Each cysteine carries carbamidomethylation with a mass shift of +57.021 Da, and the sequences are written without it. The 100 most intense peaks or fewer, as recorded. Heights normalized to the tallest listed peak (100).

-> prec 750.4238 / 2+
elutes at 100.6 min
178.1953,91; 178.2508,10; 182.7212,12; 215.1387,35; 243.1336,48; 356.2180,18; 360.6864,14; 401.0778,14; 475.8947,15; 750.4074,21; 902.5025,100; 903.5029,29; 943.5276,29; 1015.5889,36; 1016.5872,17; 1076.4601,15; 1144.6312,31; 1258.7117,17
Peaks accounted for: [(902.5025, "y(9)"), (1015.5889, "y(10)"), (1144.6312, "y(11)"), (243.1336, "b(2)"), (356.2180, "b(3)"), (215.1387, "a(2)"), (903.5029, "y(9) 13C"), (1016.5872, "y(10) 13C")]
Ranking:
- ELLELGSNVVIASR (strong, 90%)
PTMs: none
Molecular formula: C65H114N18O22
Precursor mass error: -1.6 ppm
Matched intensity: 57%
Protein match: Peroxisomal trans-2-enoyl-CoA reductase (PECR, Q9BY49)
Residues: 37-50
Organism: Homo sapiens
Measured neutral mass: 1498.833 Da
Order taken from the database: E1-L2, G6-R14

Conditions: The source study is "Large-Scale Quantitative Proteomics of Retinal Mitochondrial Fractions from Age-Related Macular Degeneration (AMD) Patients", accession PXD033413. The specimen is from Homo sapiens. Peptides were generated by digestion with trypsin. MS used: Orbitrap Fusion Lumos.